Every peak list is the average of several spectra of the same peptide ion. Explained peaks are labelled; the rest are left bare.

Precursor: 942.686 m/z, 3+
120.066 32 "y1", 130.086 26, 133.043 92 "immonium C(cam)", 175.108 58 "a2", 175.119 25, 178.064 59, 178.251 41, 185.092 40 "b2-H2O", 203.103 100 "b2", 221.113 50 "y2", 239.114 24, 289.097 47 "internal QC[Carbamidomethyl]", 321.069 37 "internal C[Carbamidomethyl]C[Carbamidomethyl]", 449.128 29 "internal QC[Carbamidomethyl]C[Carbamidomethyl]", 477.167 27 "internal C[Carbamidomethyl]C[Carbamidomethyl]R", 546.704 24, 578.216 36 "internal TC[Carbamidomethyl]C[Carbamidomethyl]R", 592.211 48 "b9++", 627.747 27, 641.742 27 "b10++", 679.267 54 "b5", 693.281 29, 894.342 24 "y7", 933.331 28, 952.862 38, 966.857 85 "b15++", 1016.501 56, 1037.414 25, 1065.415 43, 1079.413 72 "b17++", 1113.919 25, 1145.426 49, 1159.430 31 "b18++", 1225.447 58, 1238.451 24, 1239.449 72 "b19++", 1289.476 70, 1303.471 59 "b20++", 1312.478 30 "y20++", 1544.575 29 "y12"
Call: TTC[Carbamidomethyl]C[Carbamidomethyl]RPSC[Carbamidomethyl]C[Carbamidomethyl]VSSC[Carbamidomethyl]C[Carbamidomethyl]RPQC[Carbamidomethyl]C[Carbamidomethyl]QTT - 0.90
Modifications: carbamidomethylation on C3, carbamidomethylation on C4, carbamidomethylation on C8, carbamidomethylation on C9, carbamidomethylation on C13, carbamidomethylation on C14, carbamidomethylation on C18 and carbamidomethylation on C19 | Elemental formula: C102H172N38O40S8 | Calculated mass: 2825.0359 Da | Intensity explained: 62% | Bond coverage: 10 of 21 | Protein's organism: Homo sapiens

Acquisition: Taxonomy: Homo sapiens. The data were collected using HCD fragmentation.